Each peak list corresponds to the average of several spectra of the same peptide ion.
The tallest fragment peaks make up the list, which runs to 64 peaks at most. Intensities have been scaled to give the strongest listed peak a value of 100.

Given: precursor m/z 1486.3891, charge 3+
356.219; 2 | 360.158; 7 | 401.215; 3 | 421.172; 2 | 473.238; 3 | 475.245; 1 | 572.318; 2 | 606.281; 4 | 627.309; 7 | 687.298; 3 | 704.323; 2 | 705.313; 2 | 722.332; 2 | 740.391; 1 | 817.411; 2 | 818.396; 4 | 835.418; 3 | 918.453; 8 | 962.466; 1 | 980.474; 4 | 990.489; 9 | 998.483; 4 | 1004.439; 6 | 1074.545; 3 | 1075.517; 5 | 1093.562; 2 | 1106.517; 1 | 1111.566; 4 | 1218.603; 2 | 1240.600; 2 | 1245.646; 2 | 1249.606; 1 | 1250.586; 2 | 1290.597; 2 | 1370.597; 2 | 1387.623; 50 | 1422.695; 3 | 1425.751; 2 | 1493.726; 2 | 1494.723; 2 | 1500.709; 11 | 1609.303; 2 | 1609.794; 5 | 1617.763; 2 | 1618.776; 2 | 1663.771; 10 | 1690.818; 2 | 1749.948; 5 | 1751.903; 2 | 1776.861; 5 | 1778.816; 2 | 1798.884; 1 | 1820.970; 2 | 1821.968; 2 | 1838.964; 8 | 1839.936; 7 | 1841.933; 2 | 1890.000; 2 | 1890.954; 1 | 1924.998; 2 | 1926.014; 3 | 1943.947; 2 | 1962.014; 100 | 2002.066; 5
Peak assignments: 360.16 = b3; 473.24 = b4; 572.32 = b5; 918.45 = y10; 1074.55 = y12; 1240.60 = b11; 1494.72 = y30-NH3^2; 1609.30 = y32^2; 1609.79 = y32^2 isotope; 1690.82 = y33^2; 1890.95 = b36^2; 1925.00 = y21; 1926.01 = y21 isotope
Ranking:
1. DMILVSGFN[Deamidated]VYPN[Deamidated]EIEDVVMQHPGVQEVAAVGVPSGSSGEAVK	uncertain

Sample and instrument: This sample is of Escherichia coli origin. Ion dissociation was performed by HCD.